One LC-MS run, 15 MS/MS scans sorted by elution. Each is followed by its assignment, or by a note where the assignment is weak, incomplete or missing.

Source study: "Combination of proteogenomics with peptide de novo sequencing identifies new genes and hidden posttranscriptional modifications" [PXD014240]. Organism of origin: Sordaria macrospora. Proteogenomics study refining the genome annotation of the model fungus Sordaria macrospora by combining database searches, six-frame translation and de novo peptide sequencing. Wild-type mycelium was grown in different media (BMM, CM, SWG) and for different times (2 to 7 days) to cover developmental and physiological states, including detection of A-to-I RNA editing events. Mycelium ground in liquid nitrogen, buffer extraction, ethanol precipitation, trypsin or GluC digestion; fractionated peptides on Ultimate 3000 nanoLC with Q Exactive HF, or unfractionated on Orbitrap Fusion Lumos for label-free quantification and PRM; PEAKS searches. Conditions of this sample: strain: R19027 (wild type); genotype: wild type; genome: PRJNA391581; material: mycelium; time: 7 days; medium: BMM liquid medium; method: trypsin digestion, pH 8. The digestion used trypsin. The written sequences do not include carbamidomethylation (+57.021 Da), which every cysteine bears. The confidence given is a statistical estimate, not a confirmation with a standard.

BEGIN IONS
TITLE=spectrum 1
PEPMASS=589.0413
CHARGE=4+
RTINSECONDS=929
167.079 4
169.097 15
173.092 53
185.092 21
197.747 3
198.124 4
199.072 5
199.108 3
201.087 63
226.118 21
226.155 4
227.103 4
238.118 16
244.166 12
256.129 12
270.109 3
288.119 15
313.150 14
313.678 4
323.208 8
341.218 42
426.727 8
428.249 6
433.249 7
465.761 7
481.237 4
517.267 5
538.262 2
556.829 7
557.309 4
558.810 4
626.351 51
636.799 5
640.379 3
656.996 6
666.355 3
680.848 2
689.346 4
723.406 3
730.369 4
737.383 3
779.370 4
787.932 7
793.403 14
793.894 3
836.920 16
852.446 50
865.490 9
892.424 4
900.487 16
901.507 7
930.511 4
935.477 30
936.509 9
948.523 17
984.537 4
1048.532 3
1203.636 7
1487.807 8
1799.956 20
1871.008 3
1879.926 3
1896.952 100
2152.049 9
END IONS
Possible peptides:
1. AESPAPQSPQKAKT(+79.97)PEPTSPPK, probable
Molecular formula: C99H162N27O37P | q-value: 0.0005 | From protein: Methyltransferase (SMACR_05314, A0A8S8ZY20) | Observed mass: 2352.136 Da | Residues whose order the peaks leave open: A1-E2, A5-Q7, P9-Q10, K11-T14, P15-E16, P17-T18, P21-K22
Annotation: 169.097 int PA, 173.092 a2, 185.092 int SP, 198.124 int PQ-CO, 199.108 int PT, 201.087 b2, 226.118 int PQ, 226.155 y2-H2O, 227.103 int PE, 238.118 int SPA-H2O, 244.166 y2, 256.129 int SPA, 270.109 b3-H2O, 288.119 b3, 313.150 int PQS, 313.678 y6²⁺, 323.208 y3-H2O, 341.218 y3, 426.727 y8²⁺, 428.249 y4, 481.237 int PAPQS, 517.267 y19⁴⁺, 538.262 int PQSPQ, 626.351 y6, 656.996 y18³⁺, 666.355 int PQSPQK, 680.848 y12²⁺, 689.346 y19³⁺, 737.383 y7-H2O, 787.932 y15-H3PO4²⁺, 793.403 y14²⁺, 836.920 y15²⁺, 852.446 y8, 900.487 y17-H3PO4²⁺, 935.477 y9-H3PO4, 984.537 y19-H3PO4²⁺, 1799.956 y17-H3PO4, 1871.008 y18-H3PO4, 1879.926 y17-H2O

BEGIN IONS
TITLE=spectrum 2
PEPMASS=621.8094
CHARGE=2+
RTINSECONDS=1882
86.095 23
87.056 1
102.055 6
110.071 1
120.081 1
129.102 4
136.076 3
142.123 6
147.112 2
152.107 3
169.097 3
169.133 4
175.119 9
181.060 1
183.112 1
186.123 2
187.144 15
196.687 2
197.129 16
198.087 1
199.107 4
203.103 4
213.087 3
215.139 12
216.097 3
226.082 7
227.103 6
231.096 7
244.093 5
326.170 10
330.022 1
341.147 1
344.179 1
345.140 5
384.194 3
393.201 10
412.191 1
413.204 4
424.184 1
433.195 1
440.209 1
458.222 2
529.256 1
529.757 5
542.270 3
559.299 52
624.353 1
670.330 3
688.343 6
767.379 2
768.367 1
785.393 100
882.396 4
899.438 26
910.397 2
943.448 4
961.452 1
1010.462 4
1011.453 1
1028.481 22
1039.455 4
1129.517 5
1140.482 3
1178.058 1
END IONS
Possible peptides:
1. LTENPEPTWR, secure
Molecular formula: C55H83N15O18 | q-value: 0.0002 | From protein: NADP-dependent oxidoreductase domain-containing protein (SMACR_05610, A0A8S8ZPD0) | Observed mass: 1241.604 Da | Peptide ends: one end was not made by the enzyme | Residues whose order the peaks leave open: P7-W9
Annotation: 86.095 L/I immonium, 87.056 N immonium, 102.055 E immonium, 175.119 y1, 187.144 a2, 197.129 b2-H2O, 199.107 int PT, 203.103 int TE-CO, 213.087 int TE-H2O, 215.139 b2, 216.097 int EN-CO, 226.082 int EN-H2O, 227.103 int PE, 231.096 int TE, 244.093 int EN, 326.170 b3-H2O, 341.147 int ENP, 344.179 b3, 345.140 int TEN, 384.194 y6-H2O²⁺, 393.201 y6²⁺, 440.209 b4-H2O, 458.222 b4, 542.270 y4-NH3, 559.299 y4, 670.330 y5-H2O, 688.343 y5, 767.379 y6-H2O, 768.367 y6-NH3, 785.393 y6, 899.438 y7, 1010.462 y8-H2O, 1011.453 y8-NH3, 1028.481 y8, 1129.517 y9

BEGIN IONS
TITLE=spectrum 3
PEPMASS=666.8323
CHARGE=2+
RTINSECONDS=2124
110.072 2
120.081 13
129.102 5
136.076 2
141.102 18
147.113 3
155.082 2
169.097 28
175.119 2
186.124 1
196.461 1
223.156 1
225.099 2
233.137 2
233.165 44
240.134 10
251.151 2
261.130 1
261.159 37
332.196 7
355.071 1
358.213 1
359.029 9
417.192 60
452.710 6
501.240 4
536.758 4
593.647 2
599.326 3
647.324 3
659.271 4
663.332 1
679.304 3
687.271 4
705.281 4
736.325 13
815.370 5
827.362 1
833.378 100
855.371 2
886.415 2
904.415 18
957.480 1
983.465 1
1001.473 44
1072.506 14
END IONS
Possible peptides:
1. FIAPAPGGD(-18.01)GTGYK, favoured
2. FIAPAPGGDGT(-18.01)GYK, outside chance
The fragments leave the site open.
From protein: Uncharacterized protein (SMACR_08759, A0A8S8ZF92) | Observed mass: 1331.650 Da
Annotation (best match): 120.081 F immonium, 129.102 y1-H2O, 136.076 Y immonium, 141.102 int AP-CO, 147.113 y1, 155.082 int PG, 169.097 int AP, 233.165 a2, 240.134 int APA, 261.159 b2, 332.196 b3, 417.192 y9²⁺, 452.710 y10²⁺, 501.240 y11²⁺, 536.758 y12²⁺, 679.304 y7, 736.325 y8, 815.370 y9-H2O, 833.378 y9, 904.415 y10, 983.465 y11-H2O, 1001.473 y11, 1072.506 y12

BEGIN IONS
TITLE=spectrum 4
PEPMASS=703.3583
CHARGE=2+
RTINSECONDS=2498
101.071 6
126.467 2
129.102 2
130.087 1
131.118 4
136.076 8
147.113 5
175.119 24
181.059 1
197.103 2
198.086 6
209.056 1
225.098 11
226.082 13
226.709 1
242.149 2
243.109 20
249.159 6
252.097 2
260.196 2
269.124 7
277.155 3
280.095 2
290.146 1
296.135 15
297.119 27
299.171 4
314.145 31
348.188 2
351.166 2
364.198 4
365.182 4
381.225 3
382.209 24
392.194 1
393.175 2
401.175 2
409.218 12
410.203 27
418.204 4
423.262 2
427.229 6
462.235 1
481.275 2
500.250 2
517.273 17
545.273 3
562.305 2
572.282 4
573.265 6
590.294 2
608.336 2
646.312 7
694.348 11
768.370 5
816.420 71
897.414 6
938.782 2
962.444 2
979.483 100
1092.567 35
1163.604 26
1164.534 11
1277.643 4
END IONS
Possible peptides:
1. QNALYLGEVQDR, secure
Molecular formula: C60H96N18O21 | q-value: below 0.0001 | From protein: Coatomer subunit alpha (SMACR_03535, A0A8S8ZZB5) | Observed mass: 1404.702 Da | Peptide ends: one end was not made by the enzyme | Residues whose order the peaks leave open: L6-G7
Annotation: 101.071 a1, 136.076 Y immonium, 175.119 y1, 225.098 b2-H2O, 226.082 b2-NH3, 243.109 b2, 249.159 int LY-CO, 277.155 int LY, 290.146 y2, 296.135 b3-H2O, 297.119 b3-NH3, 299.171 int NAL, 314.145 b3, 348.188 int ALY, 401.175 y3-NH3, 409.218 b4-H2O, 410.203 b4-NH3, 418.204 y3, 427.229 b4, 462.235 int NALY, 500.250 y4-NH3, 517.273 y4, 572.282 b5-H2O, 573.265 b5-NH3, 590.294 b5, 646.312 y5, 694.348 precursor-H2O²⁺, 816.420 y7, 979.483 y8, 1092.567 y9, 1163.604 y10, 1277.643 y11

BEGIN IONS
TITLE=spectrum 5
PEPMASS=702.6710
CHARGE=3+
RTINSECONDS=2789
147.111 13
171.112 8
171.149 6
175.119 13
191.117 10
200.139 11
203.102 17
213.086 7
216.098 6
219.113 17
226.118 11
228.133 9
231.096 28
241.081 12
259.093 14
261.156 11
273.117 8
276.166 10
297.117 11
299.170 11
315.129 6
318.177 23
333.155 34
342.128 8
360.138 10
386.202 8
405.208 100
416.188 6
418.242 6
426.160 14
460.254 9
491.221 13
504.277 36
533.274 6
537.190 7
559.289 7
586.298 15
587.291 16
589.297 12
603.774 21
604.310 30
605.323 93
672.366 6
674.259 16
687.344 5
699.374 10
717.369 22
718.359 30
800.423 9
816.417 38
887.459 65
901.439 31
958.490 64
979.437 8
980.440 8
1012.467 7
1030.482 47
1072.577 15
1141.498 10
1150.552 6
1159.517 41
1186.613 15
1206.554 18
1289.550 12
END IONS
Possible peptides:
1. IGSQFAITEEEN(-17.03)AQTVSGNK, uncertain
2. IGSQFAITEEENAQ(-17.03)TVSGNK, outside chance
The fragments leave the site open.
Observed mass: 2104.991 Da
Annotation (best match): 147.111 y1, 171.112 b2, 191.117 int FA-CO, 203.102 int TE-CO, 213.086 int TE-H2O, 216.098 int SQ, 219.113 int FA, 231.096 int TE, 241.081 int EE-H2O, 259.093 int EE, 261.156 y2, 273.117 int GSQ, 297.117 int N(-17.03)AQ, 318.177 y3, 342.128 int TEE-H2O, 360.138 int TEE, 386.202 b4, 405.208 y4, 426.160 int EN(-17.03)AQ, 460.254 int QFAI, 504.277 y5, 533.274 b5, 586.298 b6-H2O, 587.291 b6-NH3, 604.310 b6, 605.323 y6, 699.374 b7-H2O, 800.423 b8-H2O, 901.439 y9, 1012.467 y10-H2O, 1030.482 y10, 1141.498 y11-H2O, 1159.517 y11

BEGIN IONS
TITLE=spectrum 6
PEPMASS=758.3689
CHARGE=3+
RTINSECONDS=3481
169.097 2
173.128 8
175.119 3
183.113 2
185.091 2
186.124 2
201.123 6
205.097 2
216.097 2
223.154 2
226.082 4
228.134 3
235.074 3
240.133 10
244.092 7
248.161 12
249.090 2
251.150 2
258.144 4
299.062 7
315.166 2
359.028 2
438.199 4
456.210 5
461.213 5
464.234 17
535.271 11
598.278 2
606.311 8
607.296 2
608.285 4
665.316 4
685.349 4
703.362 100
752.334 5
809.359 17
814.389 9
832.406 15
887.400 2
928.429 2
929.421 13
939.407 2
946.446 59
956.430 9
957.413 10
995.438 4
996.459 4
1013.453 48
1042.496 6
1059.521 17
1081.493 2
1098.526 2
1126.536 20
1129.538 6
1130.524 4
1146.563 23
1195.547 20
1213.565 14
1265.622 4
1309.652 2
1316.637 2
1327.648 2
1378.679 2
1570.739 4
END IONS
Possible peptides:
1. KGGSMFGSGFGLSLNEPAASETK via the M+1 peak, secure
Molecular formula: C98H154N26O34S | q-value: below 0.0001 | From protein: Nucleoporin Nup159/Nup146 N-terminal domain-containing protein (SMACR_04904, A0A8S8ZPS7) | Observed mass: 2272.085 Da (M+1 peak) | Residues whose order the peaks leave open: K1-G2, G3-M5, S20-E21, T22-K23
Annotation: 169.097 b2-NH3, 173.128 int LS-CO, 183.113 int LS-H2O, 186.124 b2, 201.123 int LS, 205.097 int FG, 216.097 int NE-CO, 226.082 int NE-H2O, 228.134 int LN, 240.133 int PAA, 244.092 int NE, 248.161 y2, 258.144 int GLS, 315.166 int SLN, 456.210 int PAASE, 461.213 b5, 464.234 y4, 535.271 y5, 598.278 b13-H2O²⁺, 606.311 y6, 607.296 b13²⁺, 608.285 b6, 665.316 b7, 685.349 y7-H2O, 703.362 y7, 752.334 b8, 809.359 b9, 814.389 y8-H2O, 832.406 y8, 928.429 y9-H2O, 929.421 y9-NH3, 939.407 b10-NH3, 946.446 y9, 956.430 b10, 995.438 b11-H2O, 1013.453 b11, 1042.496 y10-NH3, 1059.521 y10, 1126.536 b12, 1129.538 y11-NH3, 1146.563 y11, 1195.547 b13-H2O, 1213.565 b13

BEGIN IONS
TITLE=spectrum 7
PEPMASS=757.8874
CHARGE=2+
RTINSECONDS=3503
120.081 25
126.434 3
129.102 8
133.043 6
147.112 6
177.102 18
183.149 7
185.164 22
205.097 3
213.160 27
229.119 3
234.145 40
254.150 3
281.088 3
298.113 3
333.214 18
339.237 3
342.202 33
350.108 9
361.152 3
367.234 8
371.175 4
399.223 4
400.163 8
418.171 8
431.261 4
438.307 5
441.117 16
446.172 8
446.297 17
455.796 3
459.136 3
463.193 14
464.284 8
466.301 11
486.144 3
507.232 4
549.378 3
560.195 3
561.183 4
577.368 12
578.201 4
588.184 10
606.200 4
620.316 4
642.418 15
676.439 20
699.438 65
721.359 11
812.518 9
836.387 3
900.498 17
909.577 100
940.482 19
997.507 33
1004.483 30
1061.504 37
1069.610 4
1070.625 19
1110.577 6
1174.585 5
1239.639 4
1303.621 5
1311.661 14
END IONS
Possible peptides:
1. GFD(-18.01)GSCPIGPVLVSK, favoured
2. GFDGS(-18.01)CPIGPVLVSK, outside chance
The fragments leave the site open.
Observed mass: 1513.760 Da
Annotation (best match): 120.081 F immonium, 129.102 y1-H2O, 133.043 C(cam) immonium, 147.112 y1, 177.102 a2, 185.164 int VL-CO, 205.097 b2, 213.160 int VL, 234.145 y2, 254.150 int GPV, 333.214 y3, 367.234 int IGPV, 371.175 int CPI, 418.171 a5, 446.172 b5, 446.297 y4, 464.284 int PIGPV, 577.368 int PIGPVL, 578.201 a6, 588.184 b6-H2O, 606.200 b6, 642.418 y6, 699.438 y7, 812.518 y8, 909.577 y9, 1069.610 y10

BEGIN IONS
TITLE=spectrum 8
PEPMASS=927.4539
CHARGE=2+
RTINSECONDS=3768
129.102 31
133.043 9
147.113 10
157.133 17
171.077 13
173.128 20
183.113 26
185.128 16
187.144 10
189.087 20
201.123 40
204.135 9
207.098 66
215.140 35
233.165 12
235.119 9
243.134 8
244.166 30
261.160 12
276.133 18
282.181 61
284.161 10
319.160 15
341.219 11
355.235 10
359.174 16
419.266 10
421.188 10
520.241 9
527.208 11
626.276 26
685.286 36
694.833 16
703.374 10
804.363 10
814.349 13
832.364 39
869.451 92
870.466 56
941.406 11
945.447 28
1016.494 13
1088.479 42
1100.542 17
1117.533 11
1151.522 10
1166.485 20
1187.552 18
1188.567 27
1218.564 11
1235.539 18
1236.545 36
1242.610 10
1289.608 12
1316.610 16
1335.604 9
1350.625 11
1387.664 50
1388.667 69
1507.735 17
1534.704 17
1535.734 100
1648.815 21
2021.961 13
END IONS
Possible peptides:
1. VTVFQQPHYSEAFITS, favoured
Observed mass: 1852.893 Da
Annotation: 173.128 a2, 183.113 b2-H2O, 189.087 y2-H2O, 201.123 b2, 207.098 y2, 282.181 b3-H2O, 685.286 int PHYSEA, 703.374 b6, 1100.542 b9, 1151.522 y10, 1316.610 b11, 1387.664 b12, 1388.667 b12+i, 1534.704 b13

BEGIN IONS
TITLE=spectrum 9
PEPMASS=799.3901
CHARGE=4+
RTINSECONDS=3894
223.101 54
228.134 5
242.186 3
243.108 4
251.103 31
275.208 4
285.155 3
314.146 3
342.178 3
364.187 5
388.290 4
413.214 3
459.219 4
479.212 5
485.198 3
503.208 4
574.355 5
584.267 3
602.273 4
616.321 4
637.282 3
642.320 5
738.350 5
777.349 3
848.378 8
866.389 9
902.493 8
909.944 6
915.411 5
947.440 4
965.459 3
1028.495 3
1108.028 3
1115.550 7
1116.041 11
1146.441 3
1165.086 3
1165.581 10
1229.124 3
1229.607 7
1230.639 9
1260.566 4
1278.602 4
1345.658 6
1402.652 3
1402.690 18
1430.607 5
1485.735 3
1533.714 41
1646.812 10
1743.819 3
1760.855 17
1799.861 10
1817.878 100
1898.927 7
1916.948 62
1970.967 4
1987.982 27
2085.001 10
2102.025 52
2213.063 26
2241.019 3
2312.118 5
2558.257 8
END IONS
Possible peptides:
1. SYIDSATGAVQNAVGNIMGN(+0.98)RGDQAEGELKK, probable
Molecular formula: C132H216N40O50S | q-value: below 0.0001 | From protein: CsbD-like domain-containing protein (SMACR_07519, A0A8S8ZYG0) | Observed mass: 3193.531 Da | Residues whose order the peaks leave open: S1-Y2, S5-A6, T7-A9, I17-M18, R21-D23, Q24-E26, G27-E28
Annotation: 228.134 int VQ, 242.186 int LK, 243.108 int QN, 251.103 b2, 275.208 y2, 285.155 int NAV, 314.146 int QNA, 342.178 int VQN, 364.187 b3, 388.290 y3, 413.214 int AVQN, 479.212 b4, 574.355 y5, 637.282 b6, 848.378 b9-H2O, 866.389 b9, 902.493 y8, 947.440 b10-H2O, 965.459 b10, 1115.550 y21²⁺, 1165.086 y22²⁺, 1230.639 y11, 1278.602 b13, 1345.658 y12, 1402.690 y13, 1646.812 y15, 1743.819 y16-NH3, 1760.855 y16, 1799.861 y17-H2O, 1817.878 y17, 1898.927 y18-H2O, 1916.948 y18, 1970.967 y19-NH3, 1987.982 y19, 2085.001 y20-NH3, 2102.025 y20, 2213.063 y21-NH3, 2312.118 y22-NH3, 2558.257 y25

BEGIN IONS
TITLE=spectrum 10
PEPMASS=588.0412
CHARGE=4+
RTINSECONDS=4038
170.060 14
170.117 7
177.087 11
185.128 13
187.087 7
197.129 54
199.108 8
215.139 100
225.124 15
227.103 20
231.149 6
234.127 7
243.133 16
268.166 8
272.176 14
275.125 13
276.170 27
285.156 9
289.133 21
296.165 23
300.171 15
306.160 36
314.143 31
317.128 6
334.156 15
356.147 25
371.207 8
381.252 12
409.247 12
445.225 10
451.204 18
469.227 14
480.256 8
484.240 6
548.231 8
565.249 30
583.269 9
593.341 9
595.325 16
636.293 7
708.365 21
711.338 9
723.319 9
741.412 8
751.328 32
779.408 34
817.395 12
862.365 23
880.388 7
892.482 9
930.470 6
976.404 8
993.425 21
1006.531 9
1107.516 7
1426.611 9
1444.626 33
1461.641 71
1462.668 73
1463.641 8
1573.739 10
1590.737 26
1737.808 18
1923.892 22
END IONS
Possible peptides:
1. EIALWFKPEELNQWNHHSA, probable
Molecular formula: C109H153N29O30 | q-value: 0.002 | From protein: Nucleoside diphosphate kinase (SMACR_04392, A0A8S8ZKY4) | Observed mass: 2348.136 Da | Peptide ends: one end was not made by the enzyme | Residues whose order the peaks leave open: E1-I2, A3-K7, P8-L11, N12-Q13, S18-A19
Annotation: 177.087 y2, 215.139 a2, 225.124 b2-H2O, 243.133 b2, 296.165 b3-H2O, 314.143 y3, 356.147 int PEE, 371.207 int ALW, 409.247 b4-H2O, 451.204 y4, 469.227 int PEEL, 484.240 int KPEE, 548.231 y5-NH3, 565.249 y5, 583.269 int PEELN, 595.325 b5-H2O, 751.328 y6, 862.365 y7-NH3, 976.404 y8-NH3, 993.425 y8, 1444.626 y12-NH3, 1461.641 y12

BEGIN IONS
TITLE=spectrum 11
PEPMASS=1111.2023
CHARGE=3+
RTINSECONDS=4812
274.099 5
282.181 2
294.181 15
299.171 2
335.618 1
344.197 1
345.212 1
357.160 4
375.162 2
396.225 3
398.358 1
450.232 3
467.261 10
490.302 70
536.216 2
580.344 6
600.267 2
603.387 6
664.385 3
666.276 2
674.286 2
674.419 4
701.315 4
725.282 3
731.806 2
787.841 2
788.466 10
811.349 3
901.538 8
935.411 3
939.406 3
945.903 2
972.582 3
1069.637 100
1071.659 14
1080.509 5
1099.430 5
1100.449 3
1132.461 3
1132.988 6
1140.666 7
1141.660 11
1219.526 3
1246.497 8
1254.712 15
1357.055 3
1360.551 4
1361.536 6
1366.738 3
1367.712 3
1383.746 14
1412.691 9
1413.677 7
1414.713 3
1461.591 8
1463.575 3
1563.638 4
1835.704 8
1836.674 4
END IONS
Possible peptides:
1. LTCPW(+15.99)HGACFNTTTGDIENAPALNALPVFK, favoured
Observed mass: 3330.585 Da
Annotation: 274.099 int TGD, 282.181 int PAL, 294.181 y2, 299.171 int ALN, 344.197 int PVF, 357.160 b3-H2O, 375.162 b3, 467.261 int PALNA, 490.302 y4, 580.344 int PALNAL, 603.387 y5, 674.286 b5, 674.419 y6, 788.466 y7, 811.349 b6, 901.538 y8, 939.406 b8, 972.582 y9, 1069.637 y10, 1099.430 b9, 1140.666 y11, 1246.497 b10, 1254.712 y12, 1360.551 b11, 1366.738 y13-NH3, 1383.746 y13, 1461.591 b12, 1835.704 b16

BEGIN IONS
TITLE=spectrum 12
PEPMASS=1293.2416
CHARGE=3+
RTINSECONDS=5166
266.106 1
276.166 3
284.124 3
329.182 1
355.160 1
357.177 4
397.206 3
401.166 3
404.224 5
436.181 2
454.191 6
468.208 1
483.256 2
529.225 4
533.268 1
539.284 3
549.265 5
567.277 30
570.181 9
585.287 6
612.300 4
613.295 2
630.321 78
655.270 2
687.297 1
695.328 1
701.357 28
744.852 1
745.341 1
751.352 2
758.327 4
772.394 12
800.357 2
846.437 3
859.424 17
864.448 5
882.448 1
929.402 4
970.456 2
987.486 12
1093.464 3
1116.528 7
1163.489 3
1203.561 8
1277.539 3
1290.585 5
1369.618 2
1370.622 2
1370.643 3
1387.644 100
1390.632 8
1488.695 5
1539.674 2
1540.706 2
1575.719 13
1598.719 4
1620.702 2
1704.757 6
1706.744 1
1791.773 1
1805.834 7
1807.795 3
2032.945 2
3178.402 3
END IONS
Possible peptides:
1. S(+79.97)TSVDLPSLGQEGMEYANLTESTPSSEQSAAPEQTR, uncertain
2. STS(+79.97)VDLPSLGQEGMEYANLTESTPSSEQSAAPEQTR, outside chance
3. ST(+79.97)SVDLPSLGQEGMEYANLTESTPSSEQSAAPEQTR, outside chance
The fragments leave the site open.
From protein: Altered inheritance of mitochondria protein 21 (SMACR_03393, A0A8S8ZTY2) | Observed mass: 3876.703 Da
Annotation (best match): 276.166 y2, 329.182 int NLT, 355.160 int PEQ, 357.177 b4-H3PO4, 401.166 int PSSE, 404.224 y3, 483.256 int PSLGQ, 529.225 int PSSEQ, 533.268 y4, 570.181 b5, 585.287 b6-H3PO4, 612.300 int PSLGQE, 613.295 y5-NH3, 630.321 y5, 701.357 y6, 744.852 y14²⁺, 772.394 y7, 859.424 y8, 882.448 b9-H3PO4, 970.456 y9-NH3, 987.486 y9, 1116.528 y10, 1203.561 y11, 1277.539 b12-NH3, 1290.585 y12, 1370.622 y13-NH3, 1387.644 y13, 1488.695 y14, 1575.719 y15, 1704.757 y16, 2032.945 y19, 3178.402 y30-NH3

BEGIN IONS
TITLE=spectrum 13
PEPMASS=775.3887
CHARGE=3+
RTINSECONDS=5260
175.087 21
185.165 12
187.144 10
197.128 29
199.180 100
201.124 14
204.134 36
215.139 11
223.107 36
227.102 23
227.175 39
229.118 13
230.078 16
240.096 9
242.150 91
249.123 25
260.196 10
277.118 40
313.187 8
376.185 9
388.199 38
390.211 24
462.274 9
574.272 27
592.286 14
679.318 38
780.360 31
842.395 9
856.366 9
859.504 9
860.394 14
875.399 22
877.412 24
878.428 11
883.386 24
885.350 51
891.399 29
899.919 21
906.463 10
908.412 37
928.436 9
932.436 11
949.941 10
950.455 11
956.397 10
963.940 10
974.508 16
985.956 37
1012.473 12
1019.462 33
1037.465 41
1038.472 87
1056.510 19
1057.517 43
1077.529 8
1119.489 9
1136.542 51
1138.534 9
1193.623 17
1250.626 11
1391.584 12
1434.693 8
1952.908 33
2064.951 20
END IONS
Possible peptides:
1. GALIATGDNGITVEDVNAIMAIK, carrying a calcium ion in place of two protons (+37.947 Da) at an undetermined site, uncertain
Observed mass: 2323.144 Da
Annotation: 242.150 b3, 260.196 y2, 462.274 y4, 859.504 y8, 949.941 y18²⁺, 1012.473 y9, 1952.908 y19-NH3, 2064.951 b21

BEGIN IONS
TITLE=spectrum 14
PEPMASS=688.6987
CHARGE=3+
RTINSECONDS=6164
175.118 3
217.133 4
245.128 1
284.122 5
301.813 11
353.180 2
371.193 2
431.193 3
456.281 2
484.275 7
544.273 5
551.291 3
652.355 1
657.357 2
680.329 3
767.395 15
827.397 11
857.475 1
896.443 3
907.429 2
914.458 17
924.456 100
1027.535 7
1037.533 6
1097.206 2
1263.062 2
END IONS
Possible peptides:
1. PSSVLPADFIIPFENVYR, secure
Molecular formula: C98H146N22O27 | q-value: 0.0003 | From protein: Helicase-like protein (SMACR_05247, A0A8S8ZWK9) | Observed mass: 2063.074 Da | Peptide ends: one end was not made by the enzyme | Residues whose order the peaks leave open: P1-V4, P6-A7, N15-Y17
Annotation: 175.118 y1, 217.133 int PF-CO, 245.128 int PF, 284.122 int PAD, 353.180 b4-H2O, 371.193 b4, 431.193 int PADF, 456.281 a5, 484.275 b5, 544.273 int PADFI, 551.291 y4, 652.355 b7, 657.357 int PADFII, 680.329 y5, 767.395 b8, 827.397 y6, 896.443 b9-H2O, 907.429 y7-NH3, 914.458 b9, 924.456 y7, 1027.535 b10, 1037.533 y8

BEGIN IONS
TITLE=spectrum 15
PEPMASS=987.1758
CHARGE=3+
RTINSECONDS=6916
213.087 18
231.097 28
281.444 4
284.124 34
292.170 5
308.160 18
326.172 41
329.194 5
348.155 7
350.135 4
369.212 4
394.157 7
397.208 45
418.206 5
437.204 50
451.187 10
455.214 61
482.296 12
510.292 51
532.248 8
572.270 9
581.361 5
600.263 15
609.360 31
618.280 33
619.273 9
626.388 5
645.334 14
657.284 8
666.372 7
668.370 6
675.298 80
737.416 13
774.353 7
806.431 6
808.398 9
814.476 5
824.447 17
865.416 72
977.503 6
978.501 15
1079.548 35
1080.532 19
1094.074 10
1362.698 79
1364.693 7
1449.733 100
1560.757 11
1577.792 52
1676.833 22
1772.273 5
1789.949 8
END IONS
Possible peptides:
1. (-18.01)-EITEYGVPGELLVQSPSVTLGYLNNER, favoured
Observed mass: 2958.506 Da
Annotation: 213.087 int TE-H2O, 231.097 int TE, 284.124 int PGE, 308.160 b3-H2O, 326.172 b3, 350.135 int EYG, 397.208 int PGEL, 418.206 y3, 437.204 b4-H2O, 455.214 b4, 510.292 int PGELL, 532.248 y4, 600.263 b5-H2O, 609.360 int PGELLV, 618.280 b5, 645.334 y5, 657.284 b6-H2O, 675.298 b6, 808.398 y6, 865.416 y7, 978.501 y8, 1079.548 y9, 1362.698 y12, 1364.693 b13-H2O, 1449.733 y13, 1560.757 y14-NH3, 1577.792 y14, 1789.949 y16